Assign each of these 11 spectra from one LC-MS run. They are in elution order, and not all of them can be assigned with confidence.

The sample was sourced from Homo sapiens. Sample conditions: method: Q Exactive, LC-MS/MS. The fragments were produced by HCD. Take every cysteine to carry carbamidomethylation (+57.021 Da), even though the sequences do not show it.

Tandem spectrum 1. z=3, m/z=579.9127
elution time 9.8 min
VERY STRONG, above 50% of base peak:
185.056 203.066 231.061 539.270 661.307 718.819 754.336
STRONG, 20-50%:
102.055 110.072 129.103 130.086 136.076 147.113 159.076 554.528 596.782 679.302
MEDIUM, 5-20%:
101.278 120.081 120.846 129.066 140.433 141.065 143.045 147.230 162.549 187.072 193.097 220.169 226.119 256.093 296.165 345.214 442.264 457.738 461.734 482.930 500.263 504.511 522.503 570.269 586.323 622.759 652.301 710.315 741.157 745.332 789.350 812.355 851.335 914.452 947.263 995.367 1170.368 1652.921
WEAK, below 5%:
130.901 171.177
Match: DDADEDYGRDSGPPTK
Reliability: 99%
Modified residues: none; Intensity explained: 67%; Neutral mass: 1736.716 Da
Peak assignments: 102.055 immonium E, 129.103 y1-18, 130.086 y1-17, 136.076 immonium Y, 147.113 y1, 159.076 internal DA-28, 187.072 internal DA, 203.066 a2, 231.061 b2, 345.214 y3, 442.264 y4, 457.738 y9(2+), 539.270 y10(2+), 586.323 y6, 596.782 y11(2+), 652.301 y12-18(2+), 661.307 y12(2+), 718.819 y13(2+), 745.332 y14-18(2+), 754.336 y14(2+)

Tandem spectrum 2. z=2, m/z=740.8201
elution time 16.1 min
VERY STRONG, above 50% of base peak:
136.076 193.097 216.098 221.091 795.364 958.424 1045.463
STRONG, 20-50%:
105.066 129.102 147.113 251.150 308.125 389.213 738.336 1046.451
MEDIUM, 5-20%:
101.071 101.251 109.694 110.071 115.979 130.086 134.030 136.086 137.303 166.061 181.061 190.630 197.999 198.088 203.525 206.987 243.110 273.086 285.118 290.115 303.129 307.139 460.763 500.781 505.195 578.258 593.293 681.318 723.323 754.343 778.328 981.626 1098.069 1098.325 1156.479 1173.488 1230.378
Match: GYSQSYGGYENQK
Reliability: 99%
Modified residues: none; Intensity explained: 72%; Neutral mass: 1479.626 Da
Peak assignments: 101.071 immonium Q, 129.102 y1-18, 130.086 y1-17, 136.076 immonium Y, 147.113 y1, 193.097 a2, 198.088 internal SQ-18, 216.098 internal SQ, 221.091 b2, 243.110 internal NQ, 285.118 internal SQS-18, 290.115 b3-18, 303.129 internal SQS, 308.125 b3, 389.213 y3, 505.195 b5-18, 578.258 y10-18(2+), 681.318 y5, 738.336 y6, 778.328 y7-17, 795.364 y7, 958.424 y8, 1045.463 y9, 1156.479 y10-17

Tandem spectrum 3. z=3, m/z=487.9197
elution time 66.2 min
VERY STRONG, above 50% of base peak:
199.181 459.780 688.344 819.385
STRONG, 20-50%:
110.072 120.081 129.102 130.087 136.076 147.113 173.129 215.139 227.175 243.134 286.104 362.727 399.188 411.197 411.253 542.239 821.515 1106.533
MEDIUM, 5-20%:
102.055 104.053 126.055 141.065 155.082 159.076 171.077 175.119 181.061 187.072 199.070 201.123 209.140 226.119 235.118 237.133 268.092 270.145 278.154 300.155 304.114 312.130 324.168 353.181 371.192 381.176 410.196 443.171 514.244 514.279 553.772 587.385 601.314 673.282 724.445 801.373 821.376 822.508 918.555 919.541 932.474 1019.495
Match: ILESSIMSSHVMK
Reliability: 99%
Modified residues: none; Intensity explained: 49%; Neutral mass: 1460.737 Da
Peak assignments: 102.055 immonium E, 104.053 immonium M, 110.072 immonium H, 129.102 y1-18, 130.087 y1-17, 147.113 y1, 199.181 a2, 227.175 b2, 278.154 y2, 286.104 internal ESS-18, 304.114 internal ESS, 312.130 internal SSH, 324.168 internal SHV, 410.196 y7(2+), 411.197 internal SSHV, 443.171 internal MSSH, 514.279 y4, 553.772 y10(2+), 601.314 y5, 688.344 y6, 801.373 y7-18, 819.385 y7, 932.474 y8, 1019.495 y9, 1106.533 y10

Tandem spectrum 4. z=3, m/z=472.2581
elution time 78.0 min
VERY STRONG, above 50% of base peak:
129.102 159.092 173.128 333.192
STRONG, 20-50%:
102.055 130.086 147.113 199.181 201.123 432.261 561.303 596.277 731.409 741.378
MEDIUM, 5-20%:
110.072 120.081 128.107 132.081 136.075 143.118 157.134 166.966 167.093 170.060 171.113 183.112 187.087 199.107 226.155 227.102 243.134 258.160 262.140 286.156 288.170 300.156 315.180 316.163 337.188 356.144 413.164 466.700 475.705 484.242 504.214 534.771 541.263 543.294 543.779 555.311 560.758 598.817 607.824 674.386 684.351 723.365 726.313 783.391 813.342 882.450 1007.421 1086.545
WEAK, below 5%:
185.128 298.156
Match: SLKPEEGLEVWK
Reliability: 99%
Modified residues: none; Intensity explained: 74%; Neutral mass: 1413.752 Da
Peak assignments: 102.055 immonium E, 129.102 y1-18, 130.086 y1-17, 143.118 internal GL-28, 147.113 y1, 159.092 immonium W, 171.113 internal GL, 173.128 a2, 183.112 b2-18, 199.107 internal PE-28, 201.123 b2, 226.155 internal KP, 227.102 internal PE, 243.134 internal LE, 258.160 internal VW-28, 286.156 internal VW, 300.156 internal EGL, 315.180 y2-18, 316.163 y2-17, 333.192 y2, 356.144 internal PEE, 413.164 internal PEEG, 432.261 y3, 484.242 internal KPEE, 534.771 y9-18(2+), 543.294 y4-18, 543.779 y9(2+), 555.311 b5, 561.303 y4, 598.817 y10-18(2+), 607.824 y10(2+), 674.386 y5, 684.351 b6, 723.365 b7-18, 731.409 y6, 741.378 b7, 1086.545 y9

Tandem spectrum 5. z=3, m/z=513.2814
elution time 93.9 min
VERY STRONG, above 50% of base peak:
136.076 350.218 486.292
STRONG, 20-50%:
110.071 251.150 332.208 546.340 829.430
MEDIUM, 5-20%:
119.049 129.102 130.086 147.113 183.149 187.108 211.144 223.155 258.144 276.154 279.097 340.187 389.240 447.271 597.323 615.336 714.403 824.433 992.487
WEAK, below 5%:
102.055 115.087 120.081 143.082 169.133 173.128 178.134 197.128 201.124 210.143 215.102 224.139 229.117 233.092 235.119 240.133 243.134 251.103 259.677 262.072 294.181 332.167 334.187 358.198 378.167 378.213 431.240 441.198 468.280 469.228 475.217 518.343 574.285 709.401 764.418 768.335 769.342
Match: HLVPVYDVEPLEK
Reliability: 99%
Modified residues: none; Intensity explained: 93%; Neutral mass: 1536.822 Da
Peak assignments: 102.055 immonium E, 110.071 immonium H, 129.102 y1-18, 130.086 y1-17, 136.076 immonium Y, 147.113 y1, 169.133 internal VP-28, 183.149 internal PL-28, 187.108 internal DV-28, 197.128 internal VP, 201.124 internal VE-28, 211.144 internal PL, 215.102 internal DV, 223.155 a2, 224.139 b4(2+), 229.117 internal VE, 243.134 internal LE, 251.103 internal YD-28, 251.150 b2, 258.144 y2-18, 276.154 y2, 279.097 internal YD, 332.208 b3-18, 340.187 internal EPL, 350.218 b3, 378.167 internal VYD, 389.240 y3, 441.198 internal DVEP, 447.271 b4, 468.280 y4-18, 469.228 internal EPLE, 475.217 internal PVYD, 486.292 y4, 518.343 a5, 546.340 b5, 574.285 internal PVYDV, 597.323 y5-18, 615.336 y5, 709.401 b6, 714.403 y6, 824.433 b7, 829.430 y7, 992.487 y8

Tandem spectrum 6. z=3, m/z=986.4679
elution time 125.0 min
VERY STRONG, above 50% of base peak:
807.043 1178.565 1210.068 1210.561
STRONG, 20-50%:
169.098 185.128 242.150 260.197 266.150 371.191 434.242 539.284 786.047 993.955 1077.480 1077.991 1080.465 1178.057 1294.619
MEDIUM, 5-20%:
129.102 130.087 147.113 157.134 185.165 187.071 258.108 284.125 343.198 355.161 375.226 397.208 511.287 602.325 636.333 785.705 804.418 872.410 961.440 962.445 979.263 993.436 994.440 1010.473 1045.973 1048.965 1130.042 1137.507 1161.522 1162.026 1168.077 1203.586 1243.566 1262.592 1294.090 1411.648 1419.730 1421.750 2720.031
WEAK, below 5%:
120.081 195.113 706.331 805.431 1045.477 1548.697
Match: LAGEPAPPAPAPPEDHPDEEM(ox)GFTIDIK
Reliability: 90%
Modified residues: oxidation on M21; Intensity explained: 60%; Neutral mass: 2956.382 Da
Peak assignments: 120.081 immonium F, 129.102 y1-18, 130.087 y1-17, 147.113 y1, 157.134 a2, 185.128 b2, 242.150 b3, 258.108 internal AGE, 260.197 y2, 266.150 internal PAP, 284.125 internal GEP, 343.198 a4, 355.161 internal AGEP, 371.191 b4, 375.226 y3, 434.242 internal PAPPA, 511.287 a6, 539.284 b6, 636.333 b7, 804.418 b9, 961.440 y17-64(2+), 993.436 y17(2+), 1077.480 y19(2+), 1077.991 y19(2+)+i, 1161.522 y21(2+), 1162.026 y21(2+)+i, 1178.057 y22-64(2+), 1178.565 y22-64(2+)+i, 1210.068 y22(2+), 1210.561 y22(2+)+i, 1294.090 y24(2+)

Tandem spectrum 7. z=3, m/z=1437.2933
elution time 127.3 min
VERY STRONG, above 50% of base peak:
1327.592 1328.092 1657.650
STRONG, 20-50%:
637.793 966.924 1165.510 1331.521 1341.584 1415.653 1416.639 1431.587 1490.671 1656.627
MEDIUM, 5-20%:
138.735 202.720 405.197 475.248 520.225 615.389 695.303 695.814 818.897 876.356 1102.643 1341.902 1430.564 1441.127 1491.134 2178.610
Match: (ac)-MDTSENRPENDVPEPPMPIADQVSNDDRPEGSVEDEEK
Reliability: 60%
Neutral mass: 4308.858 Da
Peak assignments: 405.197 y3, 520.225 y4, 637.793 y11(2+), 695.303 y12(2+), 876.356 b7, 966.924 y17(2+), 1327.592 y24(2+), 1328.092 y24(2+)+i, 1331.521 b11, 1430.564 b12

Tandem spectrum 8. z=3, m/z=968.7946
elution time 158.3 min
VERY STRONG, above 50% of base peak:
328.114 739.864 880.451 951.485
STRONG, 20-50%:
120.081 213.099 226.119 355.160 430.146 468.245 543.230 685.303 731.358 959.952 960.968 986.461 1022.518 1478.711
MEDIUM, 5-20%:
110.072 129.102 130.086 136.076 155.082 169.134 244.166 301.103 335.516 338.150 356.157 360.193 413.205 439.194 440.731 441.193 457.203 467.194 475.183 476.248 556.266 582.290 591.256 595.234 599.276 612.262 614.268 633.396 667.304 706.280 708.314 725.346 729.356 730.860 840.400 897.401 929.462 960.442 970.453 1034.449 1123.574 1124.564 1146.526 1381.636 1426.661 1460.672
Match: QEPQEINFPDDLPGSNTAAPVQETLHG
Reliability: 90%
Modified residues: none; Intensity explained: 68%; Neutral mass: 2903.362 Da
Peak assignments: 110.072 immonium H, 120.081 immonium F, 155.082 internal PG, 213.099 y2, 226.119 internal PQ, 328.114 internal PDD, 355.160 b3, 356.157 internal PGSN, 440.731 y8(2+), 457.203 internal PGSNT, 468.245 internal PQEI, 475.183 internal FPDD, 476.248 y9(2+), 556.266 y5, 582.290 internal PQEIN, 595.234 b5-17, 612.262 b5, 667.304 y6-17, 708.314 b6-17, 725.346 b6, 729.356 internal PQEINF, 730.860 y15-18(2+), 731.358 y15-17(2+), 739.864 y15(2+), 880.451 y8, 951.485 y9, 959.952 y19(2+), 986.461 b8, 1022.518 y10, 1123.574 y11, 1426.661 b12, 1478.711 y15

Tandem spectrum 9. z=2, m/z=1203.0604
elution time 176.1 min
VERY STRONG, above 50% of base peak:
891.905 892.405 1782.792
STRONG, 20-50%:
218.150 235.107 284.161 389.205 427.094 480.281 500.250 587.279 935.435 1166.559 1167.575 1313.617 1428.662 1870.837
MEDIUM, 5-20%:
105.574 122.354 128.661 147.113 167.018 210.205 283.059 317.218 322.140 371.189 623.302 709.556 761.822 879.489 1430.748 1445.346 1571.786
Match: STLSFSPEENFGDDSGLAAYVAK
Reliability: 90%
Modified residues: none; Intensity explained: 62%; Neutral mass: 2404.106 Da
Peak assignments: 147.113 y1, 218.150 y2, 235.107 internal SF, 284.161 b3-18, 317.218 y3, 322.140 internal SFS, 371.189 b4-18, 389.205 b4, 480.281 y4, 623.302 b6, 879.489 y9, 891.905 y17(2+), 892.405 y17(2+)+i, 935.435 y18(2+), 1166.559 y12, 1313.617 y13, 1782.792 y17

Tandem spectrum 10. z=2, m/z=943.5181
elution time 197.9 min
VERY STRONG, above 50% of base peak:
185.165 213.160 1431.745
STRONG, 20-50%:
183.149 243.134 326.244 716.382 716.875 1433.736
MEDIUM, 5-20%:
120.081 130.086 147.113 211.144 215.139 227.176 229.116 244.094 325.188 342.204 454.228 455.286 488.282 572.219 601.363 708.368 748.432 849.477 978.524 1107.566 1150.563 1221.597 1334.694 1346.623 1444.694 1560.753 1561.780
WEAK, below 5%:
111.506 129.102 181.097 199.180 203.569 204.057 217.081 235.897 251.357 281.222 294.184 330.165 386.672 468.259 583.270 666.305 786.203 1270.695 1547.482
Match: VLLEPLNEETFINNLK
Reliability: 99%
Modified residues: none; Intensity explained: 72%; Neutral mass: 1885.022 Da
Peak assignments: 120.081 immonium F, 129.102 y1-18, 130.086 y1-17, 147.113 y1, 183.149 internal PL-28, 185.165 a2, 199.180 internal LL-28, 211.144 internal PL, 213.160 b2, 215.139 internal LE-28, 227.176 internal LL, 243.134 internal LE, 244.094 internal NE, 325.188 internal PLN, 326.244 b3, 454.228 internal EPLN, 455.286 b4, 488.282 y4, 583.270 internal PLNEE, 601.363 y5, 716.382 y12(2+), 748.432 y6, 849.477 y7, 978.524 y8, 1107.566 y9, 1221.597 y10, 1334.694 y11, 1431.745 y12

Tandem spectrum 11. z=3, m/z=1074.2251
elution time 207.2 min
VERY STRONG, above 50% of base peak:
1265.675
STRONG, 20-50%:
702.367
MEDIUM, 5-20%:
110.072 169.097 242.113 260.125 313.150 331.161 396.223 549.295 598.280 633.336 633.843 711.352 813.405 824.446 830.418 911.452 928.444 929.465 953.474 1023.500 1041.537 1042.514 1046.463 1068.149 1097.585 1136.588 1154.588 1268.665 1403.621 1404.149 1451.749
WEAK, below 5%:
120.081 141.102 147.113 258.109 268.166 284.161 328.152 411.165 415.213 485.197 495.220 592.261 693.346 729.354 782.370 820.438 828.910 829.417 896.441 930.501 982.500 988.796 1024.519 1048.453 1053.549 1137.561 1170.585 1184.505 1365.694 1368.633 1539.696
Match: SATAPTEAAQIISAAGDTLSVPAPAVQPEESLK
Reliability: 90%
Modified residues: none; Intensity explained: 69%; Neutral mass: 3219.653 Da
Peak assignments: 141.102 internal AP-28, 147.113 y1, 169.097 internal AP, 242.113 b3-18, 260.125 b3, 268.166 internal VPA, 284.161 internal SVP, 313.150 b4-18, 328.152 internal PTE, 331.161 b4, 396.223 internal PAVQ, 549.295 y10(2+), 598.280 internal PTEAAQ, 633.336 y12(2+), 633.843 y12(2+)+i, 702.367 y6, 729.354 b8, 782.370 b9-18, 813.405 y7-17, 824.446 y16-18(2+), 830.418 y7, 928.444 b10, 1023.500 b11-18, 1041.537 b11, 1097.585 y10, 1136.588 b12-18, 1137.561 b12-17, 1154.588 b12, 1265.675 y12, 1365.694 b15-18, 1451.749 y14